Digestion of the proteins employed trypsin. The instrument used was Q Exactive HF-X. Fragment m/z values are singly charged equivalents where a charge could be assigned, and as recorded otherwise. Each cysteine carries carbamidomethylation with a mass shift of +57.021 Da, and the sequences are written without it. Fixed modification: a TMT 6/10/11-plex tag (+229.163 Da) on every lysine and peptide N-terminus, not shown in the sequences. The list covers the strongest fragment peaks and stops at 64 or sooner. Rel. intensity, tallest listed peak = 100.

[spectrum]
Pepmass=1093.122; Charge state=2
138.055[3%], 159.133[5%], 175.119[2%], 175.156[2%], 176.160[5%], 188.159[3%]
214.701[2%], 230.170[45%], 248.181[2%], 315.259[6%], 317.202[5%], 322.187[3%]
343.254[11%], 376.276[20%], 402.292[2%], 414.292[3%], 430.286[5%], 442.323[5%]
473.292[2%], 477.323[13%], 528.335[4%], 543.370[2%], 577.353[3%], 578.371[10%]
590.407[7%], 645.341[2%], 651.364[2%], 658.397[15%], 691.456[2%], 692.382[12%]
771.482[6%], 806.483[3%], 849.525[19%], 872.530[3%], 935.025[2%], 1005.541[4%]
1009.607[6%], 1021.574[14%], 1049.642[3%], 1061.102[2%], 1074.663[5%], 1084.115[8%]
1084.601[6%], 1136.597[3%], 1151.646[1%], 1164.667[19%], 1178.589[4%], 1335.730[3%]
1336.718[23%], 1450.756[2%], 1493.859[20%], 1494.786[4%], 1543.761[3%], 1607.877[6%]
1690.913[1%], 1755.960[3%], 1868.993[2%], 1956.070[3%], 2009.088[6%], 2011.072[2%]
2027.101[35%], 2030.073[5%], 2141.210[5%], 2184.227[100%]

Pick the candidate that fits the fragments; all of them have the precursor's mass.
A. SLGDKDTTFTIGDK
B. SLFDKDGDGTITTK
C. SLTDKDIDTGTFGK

SLFDKDGDGTITTK, option B.

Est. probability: 0.99
Annotation: whole tag (230.170) | b1 (317.202) | y1 (376.276) | a2 (402.292) | b2 (430.286) | y2 (477.323) | b3 (577.353) | y3 (578.371) | internal DKDG (645.341) | y4 (691.456) | b4 (692.382) | y6 (849.525) | y13 2+ (935.025) | y8 (1021.574) | b5 (1049.642) | precursor-H2O 2+ (1084.115) | precursor-NH3 2+ (1084.601) | y9 (1136.597) | b6 (1164.667) | b8 (1336.718) | y10 (1493.859) | b10 (1494.786) | b11 (1607.877) | b12-H2O (1690.913) | y12 (1755.960)